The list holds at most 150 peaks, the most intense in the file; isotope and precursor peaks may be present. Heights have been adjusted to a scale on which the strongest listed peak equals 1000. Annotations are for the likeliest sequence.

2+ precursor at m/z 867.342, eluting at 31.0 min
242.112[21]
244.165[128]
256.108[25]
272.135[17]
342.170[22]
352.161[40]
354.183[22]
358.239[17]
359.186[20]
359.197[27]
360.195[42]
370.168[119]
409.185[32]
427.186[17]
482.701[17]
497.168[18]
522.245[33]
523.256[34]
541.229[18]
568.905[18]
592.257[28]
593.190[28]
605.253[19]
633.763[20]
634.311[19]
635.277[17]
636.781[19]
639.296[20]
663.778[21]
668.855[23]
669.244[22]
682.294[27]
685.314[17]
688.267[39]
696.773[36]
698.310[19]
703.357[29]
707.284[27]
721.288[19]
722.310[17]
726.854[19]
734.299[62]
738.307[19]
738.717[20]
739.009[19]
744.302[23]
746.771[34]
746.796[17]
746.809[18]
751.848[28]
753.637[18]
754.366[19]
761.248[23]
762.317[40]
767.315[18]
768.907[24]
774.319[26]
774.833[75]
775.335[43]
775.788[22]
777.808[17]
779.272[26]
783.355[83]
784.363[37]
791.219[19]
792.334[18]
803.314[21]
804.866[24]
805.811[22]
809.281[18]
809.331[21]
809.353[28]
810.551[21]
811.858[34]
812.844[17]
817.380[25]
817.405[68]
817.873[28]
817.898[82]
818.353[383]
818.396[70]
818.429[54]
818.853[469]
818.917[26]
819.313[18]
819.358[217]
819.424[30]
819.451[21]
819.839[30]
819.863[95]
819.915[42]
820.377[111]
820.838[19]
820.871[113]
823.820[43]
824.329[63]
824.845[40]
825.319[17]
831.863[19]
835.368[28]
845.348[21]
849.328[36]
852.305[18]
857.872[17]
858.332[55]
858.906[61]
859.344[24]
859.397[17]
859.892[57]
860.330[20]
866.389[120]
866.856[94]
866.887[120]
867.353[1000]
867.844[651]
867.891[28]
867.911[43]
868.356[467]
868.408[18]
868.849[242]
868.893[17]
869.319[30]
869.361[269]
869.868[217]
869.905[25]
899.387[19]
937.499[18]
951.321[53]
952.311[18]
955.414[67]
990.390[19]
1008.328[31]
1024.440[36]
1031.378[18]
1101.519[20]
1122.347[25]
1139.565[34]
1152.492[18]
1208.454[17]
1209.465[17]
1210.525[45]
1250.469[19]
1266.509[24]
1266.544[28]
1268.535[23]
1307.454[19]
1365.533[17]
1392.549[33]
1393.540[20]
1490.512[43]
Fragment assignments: y2 +PK 244.17 | y3 +D 359.20 | y4 +Y 522.25 | y7 +GGF 783.36 | y9 +GD 955.41 | y12 +GAS(+79.97) 1250.47 | y16++ 746.80 | y18++ +PG 823.82 | b3 +SPG 242.11 | b5 +GA 370.17 | b6 +G 427.19 | b8 +GG 541.23 | b10 +AS(+79.97) 779.27 | b12 +GD 951.32 | b13 +G 1008.33 | b17 1490.51 | y3-NH3 342.17 | y10-H3PO4 1024.44 | y12-H3PO4 1152.49 | y13-H3PO4++ 605.25 | y14-H3PO4 1266.54 | y14-H3PO4++ 633.76 | y18-H3PO4++ 774.83 | b5-H2O 352.16 | b6-H2O 409.19 | b10-H2O 761.25 | b11-H3PO4 738.31 | b17-H3PO4 1392.55 | parent-H3PO4++ 818.35 | parent-H2O++ 858.33 | y18-H3PO4++ iso1 775.34 | y7 iso1 784.36 | parent-H3PO4++ iso1 818.85 | parent-H3PO4++ iso2 819.36 | y18++ iso1 824.33
Best candidate: SPGGAGGGAS(+79.97)GDGGFYDPK, 0.99
Mods: phosphorylation on S10 | Molecular formula: C70H101N20O30P | Share of listed intensity explained: 28% | Backbone bonds with an ion: 12 of 18 | Protein match: Isoform Alpha of Nectin-2 (NECTIN2, Q92692-2) | Location: 393-411 | Neutral mass: 1732.669 Da | Order taken from the database: P2-G3, G4-A5, A9-S10, G11-D12, G14-F15, P18-K19

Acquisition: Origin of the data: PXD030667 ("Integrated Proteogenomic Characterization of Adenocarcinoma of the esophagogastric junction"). The sample derives from Homo sapiens. Proteolysis: trypsin. Source instrument: autoflex.